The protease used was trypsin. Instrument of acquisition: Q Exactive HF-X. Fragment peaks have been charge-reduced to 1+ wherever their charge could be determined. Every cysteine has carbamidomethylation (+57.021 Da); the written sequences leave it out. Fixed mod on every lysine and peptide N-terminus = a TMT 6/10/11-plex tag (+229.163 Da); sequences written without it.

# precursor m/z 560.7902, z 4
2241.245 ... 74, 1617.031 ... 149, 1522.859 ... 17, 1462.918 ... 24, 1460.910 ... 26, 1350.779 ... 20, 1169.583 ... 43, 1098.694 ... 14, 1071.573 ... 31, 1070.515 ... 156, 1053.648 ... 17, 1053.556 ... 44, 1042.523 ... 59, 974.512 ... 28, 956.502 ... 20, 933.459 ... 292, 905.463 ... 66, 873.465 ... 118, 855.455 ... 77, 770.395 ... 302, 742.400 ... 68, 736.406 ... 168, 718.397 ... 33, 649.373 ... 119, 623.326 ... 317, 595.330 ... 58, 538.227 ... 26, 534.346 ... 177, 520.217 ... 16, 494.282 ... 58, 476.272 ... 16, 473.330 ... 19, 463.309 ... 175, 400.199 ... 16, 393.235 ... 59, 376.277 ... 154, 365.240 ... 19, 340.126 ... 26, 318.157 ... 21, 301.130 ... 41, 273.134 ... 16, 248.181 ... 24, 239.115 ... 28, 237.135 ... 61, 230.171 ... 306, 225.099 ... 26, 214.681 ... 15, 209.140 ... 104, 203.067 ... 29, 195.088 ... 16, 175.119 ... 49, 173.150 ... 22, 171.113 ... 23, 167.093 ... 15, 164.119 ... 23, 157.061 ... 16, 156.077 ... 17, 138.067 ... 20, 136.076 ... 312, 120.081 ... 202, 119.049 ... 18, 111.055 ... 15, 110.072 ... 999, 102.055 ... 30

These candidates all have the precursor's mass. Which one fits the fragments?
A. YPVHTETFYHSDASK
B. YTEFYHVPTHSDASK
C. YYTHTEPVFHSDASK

B, sequence YTEFYHVPTHSDASK. Matched b and y ion counts: 8 for A, 15 for B and 7 for C.

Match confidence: 99%
Peak annotations:
mz,ion
102.055,immonium E
110.072,immonium H
120.081,immonium F
136.076,immonium Y
203.067,internal SD
209.140,internal HV-CO
225.099,internal HS
230.171,intact tag
237.135,internal HV
239.115,internal TH
273.134,internal YH-CO
301.130,internal YH
340.126,internal HSD
365.240,a(1)+
376.277,y(1)+
393.235,b(1)+
400.199,internal YHV
463.309,y(2)+
476.272,b(2)-H2O+
494.282,b(2)+
534.346,y(3)+
538.227,internal PTHSD
595.330,a(3)+
623.326,b(3)+
649.373,y(4)+
718.397,y(5)-H2O+
736.406,y(5)+
742.400,a(4)+
770.395,b(4)+
855.455,y(6)-H2O+
873.465,y(6)+
905.463,a(5)+
933.459,b(5)+
956.502,y(7)-H2O+
974.512,y(7)+
1042.523,a(6)+
1053.556,y(8)-H2O+
1070.515,b(6)+
1071.573,y(8)+
1169.583,b(7)+